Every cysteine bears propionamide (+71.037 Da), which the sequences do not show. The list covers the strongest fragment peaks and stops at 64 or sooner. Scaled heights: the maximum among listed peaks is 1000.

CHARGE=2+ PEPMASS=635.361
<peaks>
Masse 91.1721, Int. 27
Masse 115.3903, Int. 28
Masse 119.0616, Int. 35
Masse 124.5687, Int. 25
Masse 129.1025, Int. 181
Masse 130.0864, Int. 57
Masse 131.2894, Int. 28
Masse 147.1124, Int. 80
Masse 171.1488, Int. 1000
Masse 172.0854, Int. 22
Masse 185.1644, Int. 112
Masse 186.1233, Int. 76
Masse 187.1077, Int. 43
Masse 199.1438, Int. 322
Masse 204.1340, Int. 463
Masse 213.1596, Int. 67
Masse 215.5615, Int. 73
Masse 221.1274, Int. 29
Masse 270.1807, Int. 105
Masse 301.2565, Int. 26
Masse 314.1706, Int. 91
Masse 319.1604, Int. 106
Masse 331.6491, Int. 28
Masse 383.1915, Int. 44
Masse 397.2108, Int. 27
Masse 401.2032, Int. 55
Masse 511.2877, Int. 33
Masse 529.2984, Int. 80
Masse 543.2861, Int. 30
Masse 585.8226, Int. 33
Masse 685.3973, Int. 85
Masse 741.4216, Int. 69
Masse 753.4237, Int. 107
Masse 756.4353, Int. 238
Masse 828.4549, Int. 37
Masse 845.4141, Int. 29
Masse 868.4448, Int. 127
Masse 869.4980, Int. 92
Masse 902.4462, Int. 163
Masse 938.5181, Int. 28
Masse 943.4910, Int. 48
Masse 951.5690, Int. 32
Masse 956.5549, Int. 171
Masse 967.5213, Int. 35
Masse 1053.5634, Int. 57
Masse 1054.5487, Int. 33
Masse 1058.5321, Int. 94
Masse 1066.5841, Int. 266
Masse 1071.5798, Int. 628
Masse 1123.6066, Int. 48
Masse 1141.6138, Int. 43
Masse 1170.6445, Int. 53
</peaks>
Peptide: VVDSLARPIDGK (high)
Modifications: none
Chemical formula: C55H96N16O18
Monoisotopic mass: 1268.7089 Da
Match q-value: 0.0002
Observed mass: 1268.707 Da
Residues whose order the peaks leave open: P8-I9
Peak labels: 147.1124 -> y1 | 204.1340 -> y2 | 319.1604 -> y3 | 529.2984 -> y5 | 685.3973 -> y6 | 756.4353 -> y7 | 956.5549 -> y9 | 1071.5798 -> y10 | 1170.6445 -> y11 | 585.8226 -> y11++ | 199.1438 -> b2 | 314.1706 -> b3 | 401.2032 -> b4 | 741.4216 -> b7 | 951.5690 -> b9 | 1066.5841 -> b10 | 1123.6066 -> b11 | 129.1025 -> y1-H2O | 130.0864 -> y1-NH3 | 186.1233 -> y2-H2O | 187.1077 -> y2-NH3 | 511.2877 -> y5-H2O | 1053.5634 -> y10-H2O | 1054.5487 -> y10-NH3 | 383.1915 -> b4-H2O | 171.1488 -> a2

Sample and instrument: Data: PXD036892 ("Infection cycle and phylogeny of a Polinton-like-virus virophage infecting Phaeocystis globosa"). The study isolates and characterises a virophage (PgVV-14T) that co-infects the alga Phaeocystis globosa together with the giant virus PgV-14T. Proteomics was done on purified viral particles, a virophage-only lysate, and infected versus control cells at early, middle and late infection (4, 6 and 8 h). Recorded for this sample: method: Q Exactive HF. Digestion protease: trypsin. The spectra were recorded with HCD fragmentation.